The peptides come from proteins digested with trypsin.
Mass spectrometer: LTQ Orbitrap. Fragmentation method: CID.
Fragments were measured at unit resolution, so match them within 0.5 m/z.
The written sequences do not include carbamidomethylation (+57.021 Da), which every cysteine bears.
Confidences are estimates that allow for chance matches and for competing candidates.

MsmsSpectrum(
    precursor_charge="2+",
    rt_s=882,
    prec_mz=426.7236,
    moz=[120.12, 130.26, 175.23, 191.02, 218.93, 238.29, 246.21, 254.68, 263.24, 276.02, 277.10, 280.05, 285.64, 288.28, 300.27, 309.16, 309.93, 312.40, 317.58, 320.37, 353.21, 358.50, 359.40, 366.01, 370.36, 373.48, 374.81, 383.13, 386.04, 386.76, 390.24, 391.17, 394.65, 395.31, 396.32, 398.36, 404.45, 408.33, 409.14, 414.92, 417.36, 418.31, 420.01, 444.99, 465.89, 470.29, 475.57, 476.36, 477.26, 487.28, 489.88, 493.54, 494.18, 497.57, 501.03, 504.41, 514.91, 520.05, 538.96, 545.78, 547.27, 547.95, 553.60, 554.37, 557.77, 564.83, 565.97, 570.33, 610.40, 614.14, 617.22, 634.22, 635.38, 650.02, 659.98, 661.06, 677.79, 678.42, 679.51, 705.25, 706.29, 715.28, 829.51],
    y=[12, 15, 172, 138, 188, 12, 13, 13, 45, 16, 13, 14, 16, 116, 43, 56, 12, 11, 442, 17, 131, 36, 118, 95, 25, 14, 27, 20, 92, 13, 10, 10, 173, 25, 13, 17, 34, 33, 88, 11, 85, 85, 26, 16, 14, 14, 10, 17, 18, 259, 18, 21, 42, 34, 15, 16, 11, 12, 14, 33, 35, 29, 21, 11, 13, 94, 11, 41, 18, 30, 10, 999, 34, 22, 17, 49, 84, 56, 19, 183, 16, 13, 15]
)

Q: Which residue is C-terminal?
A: Arginine (R)

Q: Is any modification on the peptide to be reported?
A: Yes. Modification entry: oxidation on M3.

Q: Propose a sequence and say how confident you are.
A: FAM[+15.9949]QAIR (99%)

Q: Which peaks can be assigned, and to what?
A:
175.23 → y1
191.02 → a2
218.93 → b2
288.28 → y2
317.58 → y5^2+
353.21 → y6^2+
359.40 → y3
366.01 → b3
487.28 → y4
494.18 → b4
547.27 → b5-18
634.22 → y5
635.38 → y5 13C
678.42 → b6
679.51 → b6 13C
705.25 → y6
706.29 → y6 13C

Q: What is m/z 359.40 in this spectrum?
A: The peak at m/z 359.40 belongs to y3, i.e. the last 3 residues (AIR), charge 1+.